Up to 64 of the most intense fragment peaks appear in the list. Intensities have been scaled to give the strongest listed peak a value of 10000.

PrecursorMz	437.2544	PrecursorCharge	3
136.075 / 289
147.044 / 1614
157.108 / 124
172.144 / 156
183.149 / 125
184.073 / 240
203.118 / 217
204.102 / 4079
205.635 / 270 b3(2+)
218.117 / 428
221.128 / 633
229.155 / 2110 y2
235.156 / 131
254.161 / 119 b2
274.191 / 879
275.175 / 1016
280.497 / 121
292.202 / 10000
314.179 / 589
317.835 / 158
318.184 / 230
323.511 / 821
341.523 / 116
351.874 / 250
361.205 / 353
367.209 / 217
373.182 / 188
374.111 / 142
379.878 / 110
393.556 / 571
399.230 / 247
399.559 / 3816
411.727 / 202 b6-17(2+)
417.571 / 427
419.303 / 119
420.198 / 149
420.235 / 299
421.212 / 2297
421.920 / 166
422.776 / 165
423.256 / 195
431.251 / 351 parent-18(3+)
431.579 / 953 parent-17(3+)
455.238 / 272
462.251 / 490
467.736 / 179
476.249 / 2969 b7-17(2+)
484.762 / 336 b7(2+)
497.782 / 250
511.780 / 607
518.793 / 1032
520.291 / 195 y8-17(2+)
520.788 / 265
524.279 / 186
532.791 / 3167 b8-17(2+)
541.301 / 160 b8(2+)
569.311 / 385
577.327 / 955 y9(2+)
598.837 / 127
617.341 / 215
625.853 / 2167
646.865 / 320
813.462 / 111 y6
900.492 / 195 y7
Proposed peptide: RPRSWRELPL
Posterior probability: 99%
Mods: none
Precursor error: -0.1 ppm
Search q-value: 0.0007
Measured neutral mass: 1308.741 Da
Residues the ladder does not order: W5-E7, P9-L10

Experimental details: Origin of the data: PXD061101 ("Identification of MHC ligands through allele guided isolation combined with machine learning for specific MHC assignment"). Taxonomy: Homo sapiens. The analysis was done without digesting the sample with a protease. Setup: Q Exactive, HCD.